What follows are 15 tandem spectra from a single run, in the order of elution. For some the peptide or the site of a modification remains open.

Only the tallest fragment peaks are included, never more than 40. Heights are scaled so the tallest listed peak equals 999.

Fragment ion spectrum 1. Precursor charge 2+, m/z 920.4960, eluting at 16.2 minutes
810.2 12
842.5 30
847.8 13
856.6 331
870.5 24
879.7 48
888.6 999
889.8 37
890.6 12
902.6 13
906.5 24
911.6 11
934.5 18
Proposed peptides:
- (tmt)-GK(tmt)M(ox)DM(ox)EEIIQR 60%
- another sequence or form 40%
Identified fragments:
* 888.6 = b4-H2O
* 906.5 = b4

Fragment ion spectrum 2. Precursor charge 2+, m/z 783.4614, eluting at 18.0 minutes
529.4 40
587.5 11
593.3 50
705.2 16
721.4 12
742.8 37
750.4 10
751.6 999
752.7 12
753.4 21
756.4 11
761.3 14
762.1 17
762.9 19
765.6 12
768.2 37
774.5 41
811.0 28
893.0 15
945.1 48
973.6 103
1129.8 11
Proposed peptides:
- (tmt)-K(tmt)AVTDAIM(ox)SR 60%
- another sequence or form 40%
Identified fragments:
* 593.3 = y5
* 774.5 = prec-H2O²⁺
* 973.6 = b5

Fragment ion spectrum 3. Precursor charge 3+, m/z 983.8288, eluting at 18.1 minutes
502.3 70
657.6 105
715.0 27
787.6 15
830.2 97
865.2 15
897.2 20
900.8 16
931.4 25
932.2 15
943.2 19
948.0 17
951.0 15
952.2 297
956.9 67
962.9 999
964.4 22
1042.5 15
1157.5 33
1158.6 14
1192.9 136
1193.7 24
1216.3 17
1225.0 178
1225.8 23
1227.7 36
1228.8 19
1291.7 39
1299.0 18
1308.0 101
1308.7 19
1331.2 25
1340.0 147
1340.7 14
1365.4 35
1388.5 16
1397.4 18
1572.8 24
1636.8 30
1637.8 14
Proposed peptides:
- (tmt)-LK(tmt)AEEM(ox)DTEDRPEASGVDTEPR 90%
Mods: a TMT 6/10/11-plex tag on the N-terminus, a TMT 6/10/11-plex tag on K2 and oxidation on M6 | Calculated mass: 2948.4439 Da | From protein: EH domain-binding protein 1-like protein 1 (EHBP1L1, Q8N3D4) | Location: 376-397 | Protein's organism: Homo sapiens
Identified fragments:
* 502.3 = y4
* 657.6 = y12²⁺
* 715.0 = y13²⁺
* 830.2 = y15²⁺
* 897.2 = b11²⁺
* 931.4 = y9
* 932.2 = y9 isotope
* 952.2 = y17-H2O²⁺
* 1157.5 = y11
* 1158.6 = y11 isotope
* 1225.0 = b18²⁺
* 1291.7 = b7
* 1340.0 = b20²⁺
* 1636.8 = b10
* 1637.8 = b10 isotope

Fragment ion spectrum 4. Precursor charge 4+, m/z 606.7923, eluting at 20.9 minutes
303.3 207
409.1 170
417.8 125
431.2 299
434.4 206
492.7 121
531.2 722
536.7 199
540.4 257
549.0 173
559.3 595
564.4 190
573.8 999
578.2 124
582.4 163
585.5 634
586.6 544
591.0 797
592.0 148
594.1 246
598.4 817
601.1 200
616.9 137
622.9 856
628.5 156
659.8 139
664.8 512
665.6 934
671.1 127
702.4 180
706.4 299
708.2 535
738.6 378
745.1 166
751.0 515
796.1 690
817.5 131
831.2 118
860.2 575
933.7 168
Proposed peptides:
- (tmt)-GQYEHYHAIFDQM(ox)QQQR 99%
Mods: a TMT 6/10/11-plex tag on the N-terminus and oxidation on M13 | Calculated mass: 2423.1280 Da | From protein: Serine/threonine-protein kinase Nek1 (NEK1, Q96PY6) | Location: 441-457 | Protein's organism: Homo sapiens
Identified fragments:
* 303.3 = y2
* 417.8 = y6²⁺
* 431.2 = y3
* 531.2 = b11³⁺
* 549.0 = y8²⁺
* 559.3 = y4
* 578.2 = b3
* 622.9 = b13³⁺
* 664.8 = b9²⁺
* 706.4 = y5
* 708.2 = b15³⁺
* 738.6 = b10²⁺
* 751.0 = b16³⁺
* 796.1 = b11²⁺
* 817.5 = y6-NH3
* 860.2 = b12²⁺
* 933.7 = b13²⁺

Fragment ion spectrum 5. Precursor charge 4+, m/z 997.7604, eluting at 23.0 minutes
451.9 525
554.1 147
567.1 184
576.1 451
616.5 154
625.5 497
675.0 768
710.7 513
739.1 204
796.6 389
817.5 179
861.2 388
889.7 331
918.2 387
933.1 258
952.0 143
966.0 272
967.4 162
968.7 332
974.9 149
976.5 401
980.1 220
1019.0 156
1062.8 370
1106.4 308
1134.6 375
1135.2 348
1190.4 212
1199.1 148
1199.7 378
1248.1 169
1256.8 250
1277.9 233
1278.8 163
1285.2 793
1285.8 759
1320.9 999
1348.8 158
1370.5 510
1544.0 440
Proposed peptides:
- (tmt)-EK(tmt)ADFTVVAGDEGSSTTGGSSEENK(tmt)GPSGSAVSR 98%
Mods: a TMT 6/10/11-plex tag on the N-terminus, a TMT 6/10/11-plex tag on K2 and a TMT 6/10/11-plex tag on K25 | Calculated mass: 3986.9914 Da | From protein: DNA ligase 3 (LIG3, P49916) | Location: 834-867 | Protein's organism: Homo sapiens
Identified fragments:
* 451.9 = b4²⁺
* 567.1 = b6-H2O²⁺
* 576.1 = b6²⁺ or y6
* 625.5 = b7²⁺
* 675.0 = b8²⁺
* 710.7 = b9²⁺
* 739.1 = b10²⁺
* 796.6 = b11²⁺
* 817.5 = y9
* 861.2 = b12²⁺ or y15²⁺
* 889.7 = b13²⁺ or y16²⁺
* 918.2 = y17²⁺
* 933.1 = b14²⁺
* 968.7 = y18²⁺
* 976.5 = b15²⁺
* 1019.0 = y19²⁺
* 1062.8 = y20²⁺
* 1106.4 = y21²⁺ or b18²⁺
* 1134.6 = y22²⁺ or b19²⁺
* 1190.4 = y23-H2O²⁺ or y23-NH3²⁺
* 1199.1 = y23²⁺
* 1256.8 = y24²⁺
* 1285.2 = y25²⁺
* 1320.9 = y26²⁺
* 1348.8 = b8
* 1370.5 = y27²⁺
* 1544.0 = y30²⁺

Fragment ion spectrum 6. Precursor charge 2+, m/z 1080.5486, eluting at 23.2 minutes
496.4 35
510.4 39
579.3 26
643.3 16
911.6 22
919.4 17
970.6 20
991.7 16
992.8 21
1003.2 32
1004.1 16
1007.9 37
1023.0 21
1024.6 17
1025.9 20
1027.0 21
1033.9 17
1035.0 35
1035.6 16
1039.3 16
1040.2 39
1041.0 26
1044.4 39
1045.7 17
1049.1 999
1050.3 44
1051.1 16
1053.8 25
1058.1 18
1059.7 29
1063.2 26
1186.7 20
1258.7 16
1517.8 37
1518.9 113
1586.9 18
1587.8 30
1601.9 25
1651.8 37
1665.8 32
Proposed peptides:
- (tmt)-HEM(ox)PPHIYAITDTAYR 90%
Mods: a TMT 6/10/11-plex tag on the N-terminus and oxidation on M3 | Calculated mass: 2159.0673 Da | From protein: Myosin-9 (MYH9, P35579) | Location: 144-159 | Protein's organism: Homo sapiens
Identified fragments:
* 496.4 = b2
* 510.4 = y4
* 1059.7 = a7
* 1518.9 = b11-NH3

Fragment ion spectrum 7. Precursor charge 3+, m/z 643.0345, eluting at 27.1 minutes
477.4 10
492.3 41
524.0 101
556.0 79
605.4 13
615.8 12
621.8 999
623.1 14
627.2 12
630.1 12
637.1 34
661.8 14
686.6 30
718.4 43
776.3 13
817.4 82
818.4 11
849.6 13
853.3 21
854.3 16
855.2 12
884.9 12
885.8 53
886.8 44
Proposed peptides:
- (tmt)-FDLPDM(ox)K(tmt)ETK(tmt) 90%
Mods: a TMT 6/10/11-plex tag on the N-terminus, oxidation on M6, a TMT 6/10/11-plex tag on K7 and a TMT 6/10/11-plex tag on K10 | Calculated mass: 1926.0741 Da | From protein: Interferon-induced, double-stranded RNA-activated protein kinase (EIF2AK2, P19525) | Location: 247-256 | Protein's organism: Homo sapiens
Identified fragments:
* 492.3 = b2
* 556.0 = y5²⁺
* 637.1 = prec-H2O³⁺
* 718.4 = y8²⁺
* 817.4 = b5
* 818.4 = b5 isotope

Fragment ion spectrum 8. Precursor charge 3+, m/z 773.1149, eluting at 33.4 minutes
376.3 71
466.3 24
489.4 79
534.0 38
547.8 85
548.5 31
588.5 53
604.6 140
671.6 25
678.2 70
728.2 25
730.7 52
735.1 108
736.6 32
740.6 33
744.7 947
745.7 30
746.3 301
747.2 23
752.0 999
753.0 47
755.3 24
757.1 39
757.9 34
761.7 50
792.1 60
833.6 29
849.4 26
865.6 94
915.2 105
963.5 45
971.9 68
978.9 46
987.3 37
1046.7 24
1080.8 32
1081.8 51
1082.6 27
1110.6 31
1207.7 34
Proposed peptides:
- (tmt)-DK(tmt)TQYIFNNM(ox)VLK(tmt) 99%
Mods: a TMT 6/10/11-plex tag on the N-terminus, a TMT 6/10/11-plex tag on K2, oxidation on M10 and a TMT 6/10/11-plex tag on K13 | Calculated mass: 2316.3120 Da | From protein: Alpha-mannosidase 2 (MAN2A1, Q16706) | Location: 190-202 | Protein's organism: Homo sapiens
Identified fragments:
* 376.3 = y1
* 466.3 = b4²⁺
* 489.4 = y2
* 547.8 = b5²⁺
* 588.5 = y3
* 604.6 = b6²⁺
* 735.1 = b8²⁺
* 792.1 = b9²⁺
* 865.6 = b10²⁺
* 915.2 = b11²⁺
* 963.5 = y6
* 1110.6 = y7
* 1207.7 = b6

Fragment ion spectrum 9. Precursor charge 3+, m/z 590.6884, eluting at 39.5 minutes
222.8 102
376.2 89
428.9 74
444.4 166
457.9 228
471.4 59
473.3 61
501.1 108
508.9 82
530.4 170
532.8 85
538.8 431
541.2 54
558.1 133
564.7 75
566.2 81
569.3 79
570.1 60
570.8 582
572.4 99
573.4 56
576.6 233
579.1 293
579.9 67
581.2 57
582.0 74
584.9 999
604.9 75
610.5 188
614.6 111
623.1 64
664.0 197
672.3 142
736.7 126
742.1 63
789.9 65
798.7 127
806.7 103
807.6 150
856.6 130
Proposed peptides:
- (tmt)-VRELELELDRLR 98%
Mods: a TMT 6/10/11-plex tag on the N-terminus | Calculated mass: 1769.0362 Da | From protein: Protein HEXIM1 (HEXIM1, O94992) | Location: 322-333 | Protein's organism: Homo sapiens
Identified fragments:
* 222.8 = y3²⁺
* 428.9 = b5²⁺
* 444.4 = y3
* 457.9 = y7²⁺
* 532.8 = b11³⁺
* 579.1 = y9²⁺
* 584.9 = prec-H2O³⁺
* 614.6 = b3
* 664.0 = b9²⁺
* 672.3 = y5
* 742.1 = b10²⁺
* 798.7 = b11²⁺
* 856.6 = b5

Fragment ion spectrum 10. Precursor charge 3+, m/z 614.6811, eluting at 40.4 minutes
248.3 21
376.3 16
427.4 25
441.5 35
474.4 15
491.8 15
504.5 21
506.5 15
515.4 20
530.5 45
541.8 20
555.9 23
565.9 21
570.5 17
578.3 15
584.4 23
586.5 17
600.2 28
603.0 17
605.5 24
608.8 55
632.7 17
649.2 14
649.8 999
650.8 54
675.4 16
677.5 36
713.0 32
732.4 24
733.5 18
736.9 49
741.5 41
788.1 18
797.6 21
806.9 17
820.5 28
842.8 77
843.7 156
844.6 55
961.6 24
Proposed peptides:
- (tmt)-K(tmt)FFTQGWAGWR 99%
Mods: a TMT 6/10/11-plex tag on the N-terminus and a TMT 6/10/11-plex tag on K1 | Calculated mass: 1841.0143 Da | From protein: A-kinase anchor protein 12 (AKAP12, Q02952) | Location: 298-308 | Protein's organism: Homo sapiens
Identified fragments:
* 441.5 = b3²⁺
* 555.9 = b5²⁺
* 584.4 = b6²⁺
* 608.8 = prec-H2O³⁺
* 677.5 = b7²⁺
* 713.0 = b8²⁺
* 732.4 = y6
* 741.5 = b9²⁺
* 961.6 = y8

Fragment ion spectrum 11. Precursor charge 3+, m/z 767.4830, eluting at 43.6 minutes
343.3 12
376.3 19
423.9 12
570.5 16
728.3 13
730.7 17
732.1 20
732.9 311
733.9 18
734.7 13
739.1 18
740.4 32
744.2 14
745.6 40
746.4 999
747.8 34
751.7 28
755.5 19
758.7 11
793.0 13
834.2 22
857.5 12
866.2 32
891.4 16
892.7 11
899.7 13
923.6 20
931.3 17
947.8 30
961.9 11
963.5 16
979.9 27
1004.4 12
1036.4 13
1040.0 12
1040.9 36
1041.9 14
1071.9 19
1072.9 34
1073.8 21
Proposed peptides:
- (tmt)-IINPM(ox)GLLVEELK(tmt)K(tmt) 90%
Mods: a TMT 6/10/11-plex tag on the N-terminus, oxidation on M5, a TMT 6/10/11-plex tag on K13 and a TMT 6/10/11-plex tag on K14 | Calculated mass: 2299.4158 Da | From protein: Large ribosomal subunit protein mL44 (MRPL44, Q9H9J2) | Location: 234-247 | Protein's organism: Homo sapiens
Identified fragments:
* 866.2 = y11²⁺
* 979.9 = y13²⁺

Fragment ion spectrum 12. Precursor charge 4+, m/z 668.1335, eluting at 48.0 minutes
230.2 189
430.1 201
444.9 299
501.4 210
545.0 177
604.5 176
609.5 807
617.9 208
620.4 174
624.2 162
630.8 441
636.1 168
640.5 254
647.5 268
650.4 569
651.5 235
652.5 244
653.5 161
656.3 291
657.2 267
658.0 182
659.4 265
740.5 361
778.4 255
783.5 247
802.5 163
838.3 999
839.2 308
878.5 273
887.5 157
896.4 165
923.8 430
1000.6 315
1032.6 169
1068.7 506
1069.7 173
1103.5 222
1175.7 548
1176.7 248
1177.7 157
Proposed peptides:
- (tmt)-ATEK(tmt)ISEDLRATLNAFLYR 99%
Mods: a TMT 6/10/11-plex tag on the N-terminus and a TMT 6/10/11-plex tag on K4 | Calculated mass: 2668.4954 Da
Identified fragments:
* 444.9 = b4²⁺
* 501.4 = b5²⁺
* 545.0 = b6²⁺
* 609.5 = b7²⁺
* 740.5 = b16³⁺
* 778.4 = b17³⁺
* 783.5 = y6
* 878.5 = y7-H2O or b12-H2O²⁺
* 887.5 = b12²⁺
* 896.4 = y7
* 1068.7 = y9
* 1069.7 = y9 isotope

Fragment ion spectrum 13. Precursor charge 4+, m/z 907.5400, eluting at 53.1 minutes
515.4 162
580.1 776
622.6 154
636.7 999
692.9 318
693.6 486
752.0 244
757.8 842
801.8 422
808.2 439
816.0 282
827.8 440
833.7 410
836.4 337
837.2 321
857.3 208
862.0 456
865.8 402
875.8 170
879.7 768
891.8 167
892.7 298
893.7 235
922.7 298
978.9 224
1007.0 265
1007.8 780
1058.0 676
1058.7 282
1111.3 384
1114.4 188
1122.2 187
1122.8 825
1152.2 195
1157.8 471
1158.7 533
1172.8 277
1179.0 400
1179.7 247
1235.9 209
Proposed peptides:
- (tmt)-LK(tmt)TVEELLETGLIQVATK(tmt)EEELNAIR 90%
Mods: a TMT 6/10/11-plex tag on the N-terminus, a TMT 6/10/11-plex tag on K2 and a TMT 6/10/11-plex tag on K18 | Calculated mass: 3626.1115 Da | From protein: Kinectin (KTN1, Q86UP2) | Location: 744-769 | Protein's organism: Homo sapiens
Identified fragments:
* 515.4 = b5²⁺
* 580.1 = b6²⁺
* 636.7 = b7²⁺
* 692.9 = b8²⁺
* 752.0 = y11²⁺
* 757.8 = b9²⁺
* 801.8 = b3 or y12²⁺
* 808.2 = b10²⁺
* 836.4 = b11²⁺
* 865.8 = y13²⁺
* 978.9 = y15²⁺
* 1007.0 = y16²⁺
* 1058.0 = y17²⁺
* 1122.2 = y18²⁺
* 1158.7 = b6
* 1179.0 = y19²⁺

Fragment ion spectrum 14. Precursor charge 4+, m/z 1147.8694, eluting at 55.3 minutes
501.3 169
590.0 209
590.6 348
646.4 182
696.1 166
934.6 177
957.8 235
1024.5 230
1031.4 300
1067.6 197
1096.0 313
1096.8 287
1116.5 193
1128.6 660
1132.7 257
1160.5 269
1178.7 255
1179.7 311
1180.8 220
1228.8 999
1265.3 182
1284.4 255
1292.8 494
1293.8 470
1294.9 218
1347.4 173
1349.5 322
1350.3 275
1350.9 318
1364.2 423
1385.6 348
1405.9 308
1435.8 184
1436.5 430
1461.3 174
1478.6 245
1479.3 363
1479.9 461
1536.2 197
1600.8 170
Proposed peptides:
- (tmt)-GVDNTFADELVELSTALEHQEYITFLEDLK(tmt)SFVK(tmt) 90%
Mods: a TMT 6/10/11-plex tag on the N-terminus, a TMT 6/10/11-plex tag on K30 and a TMT 6/10/11-plex tag on K34 | Calculated mass: 4587.4245 Da | From protein: Complement component 1 Q subcomponent-binding protein, mitochondrial (C1QBP, Q07021) | Location: 247-280 | Protein's organism: Homo sapiens
Identified fragments:
* 501.3 = b3
* 590.0 = b9²⁺
* 590.6 = y6²⁺
* 646.4 = b10²⁺
* 696.1 = b11²⁺
* 934.6 = b7
* 1031.4 = b8-H2O or y13²⁺
* 1067.6 = b18²⁺
* 1096.0 = y14²⁺
* 1160.5 = b9-H2O
* 1178.7 = b9
* 1179.7 = y6
* 1180.8 = y6 isotope
* 1292.8 = y17²⁺
* 1349.5 = y18²⁺
* 1479.3 = y21²⁺

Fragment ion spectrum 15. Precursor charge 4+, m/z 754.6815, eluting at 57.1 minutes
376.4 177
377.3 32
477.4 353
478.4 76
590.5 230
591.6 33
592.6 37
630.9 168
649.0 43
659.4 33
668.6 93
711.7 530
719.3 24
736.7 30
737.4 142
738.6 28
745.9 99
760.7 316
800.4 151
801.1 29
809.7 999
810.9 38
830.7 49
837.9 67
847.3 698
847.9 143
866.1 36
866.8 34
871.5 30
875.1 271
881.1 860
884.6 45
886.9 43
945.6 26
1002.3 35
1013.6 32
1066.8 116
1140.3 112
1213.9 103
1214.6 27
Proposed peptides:
- (tmt)-IDRDVQILNHILDDIEFFITK(tmt) 99%
Mods: a TMT 6/10/11-plex tag on the N-terminus and a TMT 6/10/11-plex tag on K21 | Calculated mass: 3014.6847 Da | From protein: Epidermal growth factor receptor kinase substrate 8 (EPS8, Q12929) | Location: 266-286 | Protein's organism: Homo sapiens
Identified fragments:
* 376.4 = y1
* 377.3 = y1 isotope
* 477.4 = y2
* 478.4 = y2 isotope
* 590.5 = y3
* 591.6 = y3 isotope
* 630.9 = b14³⁺
* 649.0 = b9²⁺
* 668.6 = b15³⁺
* 711.7 = b16³⁺
* 737.4 = y4
* 738.6 = y4 isotope
* 760.7 = b17³⁺
* 809.7 = b18³⁺
* 830.7 = b12²⁺
* 847.3 = b19³⁺
* 881.1 = b20³⁺
* 884.6 = y5
* 945.6 = b14²⁺
* 1002.3 = b15²⁺
* 1013.6 = y6
* 1066.8 = b16²⁺
* 1140.3 = b17²⁺
* 1213.9 = b18²⁺

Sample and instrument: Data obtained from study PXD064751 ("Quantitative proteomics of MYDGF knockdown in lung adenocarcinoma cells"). The sample comes from Homo sapiens. The digestion used trypsin. Instrument = Orbitrap Fusion Lumos; fragmentation = CID. Fragment tolerance: 0.5 m/z.